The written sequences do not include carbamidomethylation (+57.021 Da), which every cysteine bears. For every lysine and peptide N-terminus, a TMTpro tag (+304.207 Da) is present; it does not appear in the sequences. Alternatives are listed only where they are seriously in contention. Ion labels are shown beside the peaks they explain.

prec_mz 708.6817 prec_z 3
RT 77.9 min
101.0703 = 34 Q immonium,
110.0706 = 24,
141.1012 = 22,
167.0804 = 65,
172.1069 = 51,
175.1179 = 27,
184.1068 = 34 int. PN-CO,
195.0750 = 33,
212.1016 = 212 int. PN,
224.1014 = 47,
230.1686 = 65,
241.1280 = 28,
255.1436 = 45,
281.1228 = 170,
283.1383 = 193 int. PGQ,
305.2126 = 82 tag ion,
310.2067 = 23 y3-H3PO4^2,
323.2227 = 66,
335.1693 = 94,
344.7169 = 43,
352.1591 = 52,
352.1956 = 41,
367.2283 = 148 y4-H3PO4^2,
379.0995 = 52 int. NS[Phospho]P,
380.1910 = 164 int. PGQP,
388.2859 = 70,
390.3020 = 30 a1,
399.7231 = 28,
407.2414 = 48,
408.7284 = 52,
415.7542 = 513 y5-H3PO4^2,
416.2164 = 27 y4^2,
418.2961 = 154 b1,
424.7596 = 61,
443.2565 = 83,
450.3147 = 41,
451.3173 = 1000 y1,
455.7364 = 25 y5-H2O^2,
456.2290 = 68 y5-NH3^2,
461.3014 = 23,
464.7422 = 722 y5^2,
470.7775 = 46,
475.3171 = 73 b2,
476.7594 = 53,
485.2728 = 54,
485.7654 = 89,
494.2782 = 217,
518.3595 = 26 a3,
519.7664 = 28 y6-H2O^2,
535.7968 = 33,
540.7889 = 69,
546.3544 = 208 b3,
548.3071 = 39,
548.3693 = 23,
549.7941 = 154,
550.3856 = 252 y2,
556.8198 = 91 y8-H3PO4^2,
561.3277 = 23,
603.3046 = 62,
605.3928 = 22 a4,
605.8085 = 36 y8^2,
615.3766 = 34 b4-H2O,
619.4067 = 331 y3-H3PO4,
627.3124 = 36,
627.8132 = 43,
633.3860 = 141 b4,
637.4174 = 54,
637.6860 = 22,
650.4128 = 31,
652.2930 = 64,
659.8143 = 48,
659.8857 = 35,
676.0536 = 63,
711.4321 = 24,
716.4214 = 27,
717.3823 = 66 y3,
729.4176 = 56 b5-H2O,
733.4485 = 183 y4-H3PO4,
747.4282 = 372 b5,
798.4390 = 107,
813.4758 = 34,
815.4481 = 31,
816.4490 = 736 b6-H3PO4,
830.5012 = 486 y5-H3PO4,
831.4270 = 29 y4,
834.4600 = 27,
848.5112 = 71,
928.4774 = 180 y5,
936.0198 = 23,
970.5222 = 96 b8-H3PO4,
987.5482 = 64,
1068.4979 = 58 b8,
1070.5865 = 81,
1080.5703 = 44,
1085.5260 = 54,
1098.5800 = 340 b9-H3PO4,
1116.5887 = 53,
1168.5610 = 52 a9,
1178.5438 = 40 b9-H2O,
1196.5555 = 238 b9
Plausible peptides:
1. LGASNS[Phospho]PGQPNS[Phospho]VK (confidence 99%)
Modified residues: phosphorylation on S6 and phosphorylation on S12 | Elemental formula: C72[13C]14H146N20[15N]4O33P2 | Precursor error: -3.7 ppm | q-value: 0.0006 | Neutral mass: 2123.023 Da

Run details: The sample: fraction: 6. The proteins were cleaved with trypsin. Acquired with HCD fragmentation.